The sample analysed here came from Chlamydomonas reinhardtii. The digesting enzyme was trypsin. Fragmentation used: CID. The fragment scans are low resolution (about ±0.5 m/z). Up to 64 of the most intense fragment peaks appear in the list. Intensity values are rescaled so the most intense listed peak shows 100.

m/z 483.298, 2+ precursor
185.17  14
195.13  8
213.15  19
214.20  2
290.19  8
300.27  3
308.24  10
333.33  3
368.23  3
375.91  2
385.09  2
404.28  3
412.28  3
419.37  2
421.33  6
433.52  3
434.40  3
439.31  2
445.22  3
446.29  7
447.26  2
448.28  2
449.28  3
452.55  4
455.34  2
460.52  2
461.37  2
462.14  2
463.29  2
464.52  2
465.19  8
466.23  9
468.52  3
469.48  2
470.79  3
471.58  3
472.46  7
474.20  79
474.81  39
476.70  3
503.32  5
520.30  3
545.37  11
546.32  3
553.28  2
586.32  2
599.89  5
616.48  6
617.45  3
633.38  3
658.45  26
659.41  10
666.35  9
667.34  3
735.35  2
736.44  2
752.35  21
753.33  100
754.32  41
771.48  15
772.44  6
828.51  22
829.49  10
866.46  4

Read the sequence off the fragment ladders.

A precursor at m/z 483.298 with charge 2+ means a neutral mass of 964.581 Da.

y fragments, read from the C-terminus, starting with one water and one proton (19.018):
y(n) 333.33: +314.31 = a gap that fits K/Q + W (order open)
y(n) 446.29: +112.96 = L/I
y(n) 545.37: +99.08 = V
y(n) 658.45: +113.08 = L/I
y(n) 771.48: +113.03 = L/I
y(n) 828.51: +57.03 = G
Subtract the last y ion from the whole peptide (MH+): 137.08 = H

b ladder (N-terminus first), start = proton (1.007):
b2 195.13: +194.12 = a gap that fits G + H, or P + P (order open)
b3 308.24: +113.11 = L/I
b4 421.33: +113.09 = L/I
b5 520.30: +98.97 = V
b6 633.38: +113.08 = L/I
What is left from the last b ion to MH+ less water: 314.20 = a gap that fits K/Q + W (order open)

Result: HGLLVL<314.31>, incomplete where a mass is shown. L is written for L/I.

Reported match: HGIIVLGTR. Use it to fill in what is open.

314.31 Da is GTR, whose residues add up to 314.170.
Whole peptide: calculated 964.582 Da, measured 964.581.

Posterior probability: 99%
Interpreted peaks: prec-18^2 (474.20), y6 (658.45), y8 (828.51), y7 (771.48), y5 (545.37), y8 13C (829.49), b3 (308.24), y6 13C (659.41), b3-18 (290.19), b2 (195.13), y4 (446.29), y7 13C (772.44), b4 (421.33), b5 (520.30), y3 (333.33), y5 13C (546.32), b6 (633.38), y4 13C (447.26)